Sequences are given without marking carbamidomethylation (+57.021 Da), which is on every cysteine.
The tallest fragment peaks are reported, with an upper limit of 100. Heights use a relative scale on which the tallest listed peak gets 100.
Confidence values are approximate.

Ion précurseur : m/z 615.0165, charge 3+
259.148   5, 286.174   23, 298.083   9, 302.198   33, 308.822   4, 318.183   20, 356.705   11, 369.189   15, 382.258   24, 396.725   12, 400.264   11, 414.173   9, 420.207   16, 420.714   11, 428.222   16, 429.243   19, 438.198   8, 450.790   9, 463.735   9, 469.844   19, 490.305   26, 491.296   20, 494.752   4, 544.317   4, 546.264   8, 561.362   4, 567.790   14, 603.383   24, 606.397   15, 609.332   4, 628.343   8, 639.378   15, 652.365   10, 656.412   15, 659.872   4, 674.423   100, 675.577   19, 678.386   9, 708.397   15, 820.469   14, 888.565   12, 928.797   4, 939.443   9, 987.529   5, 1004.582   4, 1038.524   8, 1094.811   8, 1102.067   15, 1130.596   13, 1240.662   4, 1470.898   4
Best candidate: ISPAPVFAGDTIALTITR (0.60)
Observed mass: 1842.028 Da
Peak assignments:
y_5++ 302.198
int(VFA) 318.183
y_4 490.305
y_5 603.383
prec-NH3+++ 609.332
y_6-H2O 656.412
y_6 674.423
y_8 888.565
b_11-H2O 1038.524
b_13 1240.662

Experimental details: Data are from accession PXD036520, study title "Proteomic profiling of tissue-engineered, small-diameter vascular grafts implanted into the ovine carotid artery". Sample organism: Ovis aries. The proteins had been digested by trypsin. The mass spectrometer was timsTOF Pro.